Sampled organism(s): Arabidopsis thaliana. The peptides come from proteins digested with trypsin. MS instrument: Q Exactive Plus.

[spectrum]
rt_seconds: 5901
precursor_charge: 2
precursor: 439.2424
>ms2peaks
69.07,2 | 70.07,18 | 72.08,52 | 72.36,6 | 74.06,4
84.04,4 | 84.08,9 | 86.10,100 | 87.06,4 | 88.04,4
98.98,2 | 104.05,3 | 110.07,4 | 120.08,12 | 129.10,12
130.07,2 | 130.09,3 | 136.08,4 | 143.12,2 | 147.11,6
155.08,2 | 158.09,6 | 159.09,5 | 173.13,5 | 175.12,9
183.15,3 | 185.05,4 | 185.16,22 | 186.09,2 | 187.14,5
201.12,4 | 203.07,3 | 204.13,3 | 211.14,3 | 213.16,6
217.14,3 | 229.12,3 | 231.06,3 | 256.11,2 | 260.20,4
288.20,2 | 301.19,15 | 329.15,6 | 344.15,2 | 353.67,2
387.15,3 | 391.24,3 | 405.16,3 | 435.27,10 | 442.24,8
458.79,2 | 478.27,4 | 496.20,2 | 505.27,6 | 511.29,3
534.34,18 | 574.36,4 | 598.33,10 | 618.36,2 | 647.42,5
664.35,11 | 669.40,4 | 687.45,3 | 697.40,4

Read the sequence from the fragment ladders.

The precursor ion (m/z 439.2424, charge 2+) has a neutral mass of 876.470 Da.

The y series goes from the C-terminus, and its starting value is water plus a proton (19.018):
y1 175.12: +156.10 = R
y2 288.20: +113.08 = L/I
y3 435.27: +147.07 = F
y4 534.34: +99.07 = V
y5 647.42: +113.08 = L/I
The whole peptide (MH+) lies 230.06 above the last y ion, matching perhaps D + D

Series: b; read from: N-terminus; start: a proton (1.007):
b2 231.06: +230.05 = perhaps D + D
b3 344.15: +113.09 = L/I

The steps fix <230.05>LVFLR, where a mass stands for residues that they leave open. L is written for L/I.

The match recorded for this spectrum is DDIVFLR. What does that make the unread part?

230.05: DD, 230.054 by calculation
The peptide's calculated mass is 876.471 Da.

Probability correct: 98%
Fragment ions:
- y1 +R, 175.12
- y2 +L, 288.20
- y3 +F, 435.27
- y4 +V, 534.34
- y5 +I, 647.42
- b2 +DD, 231.06
- b3 +I, 344.15
- y1-17, 158.09
- a1, 88.04
- a2, 203.07
- int. IV-28, 185.16
- int. DI-28, 201.12
- int. IV, 213.16
- int. DI, 229.12
- imm(V), 72.08
- imm(L/I), 86.10
- imm(F), 120.08
Likely co-fragmented peptide: RGDIVGVIGFPGK [z=3] - y1 147.11, y2 204.13, y3 301.19, b3 329.15, b4 442.24, y5 505.27, b6 598.33, y6 618.36, b7 697.40